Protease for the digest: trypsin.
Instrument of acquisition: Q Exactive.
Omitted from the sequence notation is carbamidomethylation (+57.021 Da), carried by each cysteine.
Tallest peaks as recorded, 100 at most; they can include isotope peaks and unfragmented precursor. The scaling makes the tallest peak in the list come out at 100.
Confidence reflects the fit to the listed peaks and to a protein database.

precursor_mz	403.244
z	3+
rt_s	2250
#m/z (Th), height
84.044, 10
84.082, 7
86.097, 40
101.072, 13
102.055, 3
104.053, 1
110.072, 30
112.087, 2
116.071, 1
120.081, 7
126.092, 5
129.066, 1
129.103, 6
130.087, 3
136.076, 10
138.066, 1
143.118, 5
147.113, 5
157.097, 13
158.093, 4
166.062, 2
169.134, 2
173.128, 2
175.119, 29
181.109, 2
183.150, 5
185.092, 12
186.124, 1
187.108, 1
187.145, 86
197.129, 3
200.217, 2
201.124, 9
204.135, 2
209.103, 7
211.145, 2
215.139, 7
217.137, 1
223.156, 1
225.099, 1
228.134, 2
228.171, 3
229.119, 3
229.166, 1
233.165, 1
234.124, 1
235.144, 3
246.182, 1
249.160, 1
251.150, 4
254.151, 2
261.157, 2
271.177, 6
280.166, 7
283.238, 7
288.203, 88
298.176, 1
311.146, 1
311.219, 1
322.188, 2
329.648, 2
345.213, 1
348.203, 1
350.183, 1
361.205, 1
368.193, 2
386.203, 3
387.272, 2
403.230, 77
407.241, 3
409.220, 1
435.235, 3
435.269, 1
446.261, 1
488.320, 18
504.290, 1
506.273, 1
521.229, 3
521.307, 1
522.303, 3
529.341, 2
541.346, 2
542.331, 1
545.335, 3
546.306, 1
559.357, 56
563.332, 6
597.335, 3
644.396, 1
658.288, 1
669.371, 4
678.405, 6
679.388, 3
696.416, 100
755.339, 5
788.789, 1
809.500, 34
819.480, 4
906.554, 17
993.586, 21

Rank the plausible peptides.
TISPLHATVLR [0.99]

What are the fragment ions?
* 86.097 = imm L/I
* 110.072 = imm H
* 112.087 = imm R-NH3
* 157.097 = int. SP-CO
* 158.093 = y1-NH3
* 173.128 = int. IS-CO
* 175.119 = y1
* 181.109 = int. HA-CO
* 183.150 = int. PL-CO
* 185.092 = int. SP
* 187.145 = a2
* 197.129 = b2-H2O
* 201.124 = int. IS
* 209.103 = int. HA
* 211.145 = int. PL
* 215.139 = b2
* 223.156 = int. LH-CO
* 251.150 = int. LH
* 271.177 = y2-NH3
* 280.166 = int. ISP-H2O
* 288.203 = y2
* 298.176 = int. ISP
* 322.188 = int. LHA
* 348.203 = int. PLH
* 387.272 = y3
* 409.220 = int. HATV
* 435.235 = int. SPLH
* 488.320 = y4
* 541.346 = y5-H2O
* 542.331 = y5-NH3
* 559.357 = y5
* 678.405 = y6-H2O
* 679.388 = y6-NH3
* 696.416 = y6
* 809.500 = y7
* 906.554 = y8
* 993.586 = y9

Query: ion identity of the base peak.
You are looking at y6 at m/z 696.416, which corresponds to the last 6 residues (HATVLR), charge 1+.

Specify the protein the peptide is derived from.
TrkA N-terminal domain protein (FUT82_11410, A0A0B7GW98, Treponema phagedenis), residues 102 to 112.

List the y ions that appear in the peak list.
y1, y2, y3, y4, y5, y6, y7, y8 and y9.